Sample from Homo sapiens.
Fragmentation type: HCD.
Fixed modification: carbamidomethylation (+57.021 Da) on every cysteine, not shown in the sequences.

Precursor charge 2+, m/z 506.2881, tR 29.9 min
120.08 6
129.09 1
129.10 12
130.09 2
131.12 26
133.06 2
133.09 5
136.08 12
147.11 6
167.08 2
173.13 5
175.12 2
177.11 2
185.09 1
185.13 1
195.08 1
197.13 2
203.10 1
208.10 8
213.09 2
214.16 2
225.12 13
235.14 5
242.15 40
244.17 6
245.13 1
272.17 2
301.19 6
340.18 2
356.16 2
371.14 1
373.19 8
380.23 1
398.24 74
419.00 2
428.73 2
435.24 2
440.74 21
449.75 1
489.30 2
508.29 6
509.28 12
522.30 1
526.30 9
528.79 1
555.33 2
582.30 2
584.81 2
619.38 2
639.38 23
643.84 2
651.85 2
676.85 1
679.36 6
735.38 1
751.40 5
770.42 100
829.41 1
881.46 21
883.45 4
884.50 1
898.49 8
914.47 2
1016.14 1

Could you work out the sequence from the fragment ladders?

The precursor's neutral mass is 1010.562 Da, given m/z 506.2881 and charge 2+.

y ions: C-terminus first, starting mass water plus a proton (19.018):
y1 147.11: +128.09 = K
y2 244.17: +97.06 = P
y3 301.19: +57.02 = G
y4 398.24: +97.05 = P
y5 526.30: +128.06 = Q
y6 639.38: +113.08 = L/I
y7 770.42: +131.04 = M
y8 898.49: +128.07 = Q
Subtracting the last y ion from MH+: 113.08 = L/I

Here is the b series, read from the N-terminus and starting from a proton (1.007):
b2 242.15: +241.14 = maybe L/I + Q; order not shown
b3 373.19: +131.04 = M

The match is the peptide LQMLQPGPK. Its calculated mass is 1010.558 Da. The mass differences alone cannot distinguish L from I.

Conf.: 99%
Labelled peaks:
147.11	y1
244.17	y2
301.19	y3
398.24	y4
526.30	y5
639.38	y6
770.42	y7
898.49	y8
449.75	y8++
242.15	b2
373.19	b3
129.10	y1-H2O
130.09	y1-NH3
380.23	y4-H2O
509.28	y5-NH3
881.46	y8-NH3
225.12	b2-NH3
356.16	b3-NH3
214.16	a2
245.13	internal ML